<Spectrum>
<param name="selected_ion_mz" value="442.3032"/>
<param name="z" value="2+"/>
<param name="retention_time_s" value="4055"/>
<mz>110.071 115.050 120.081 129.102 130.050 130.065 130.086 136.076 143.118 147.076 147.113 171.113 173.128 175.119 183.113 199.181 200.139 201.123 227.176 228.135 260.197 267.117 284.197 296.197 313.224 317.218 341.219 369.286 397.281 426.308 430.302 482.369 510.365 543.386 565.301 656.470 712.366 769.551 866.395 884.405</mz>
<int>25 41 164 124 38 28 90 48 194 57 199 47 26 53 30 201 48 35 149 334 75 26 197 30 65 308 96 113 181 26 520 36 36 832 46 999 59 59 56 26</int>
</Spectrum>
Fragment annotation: 115.05: b2 | 129.10: y1-H2O | 130.09: y1-NH3 | 143.12: int GL-CO | 147.11: y1 | 171.11: int GL | 199.18: int LL-CO | 200.14: a3 | 227.18: int LL | 228.14: b3 | 260.20: y2 | 284.20: int GLL | 313.22: a4 | 317.22: y3 | 341.22: b4 | 397.28: int GLLI | 430.30: y4 | 543.39: y5 | 656.47: y6 | 769.55: y7
ID: GGLLILGIK (very strong, 99%)
PTMs: none | Chemical formula: C42H78N10O10 | Calculated mass: 882.5902 Da | Explained intensity: 83% | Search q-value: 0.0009 | Residues whose order the peaks leave open: none

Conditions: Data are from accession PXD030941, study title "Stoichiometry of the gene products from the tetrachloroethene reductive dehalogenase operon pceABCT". Protein digestion was performed with trypsin. Instrument = Orbitrap Exploris 480.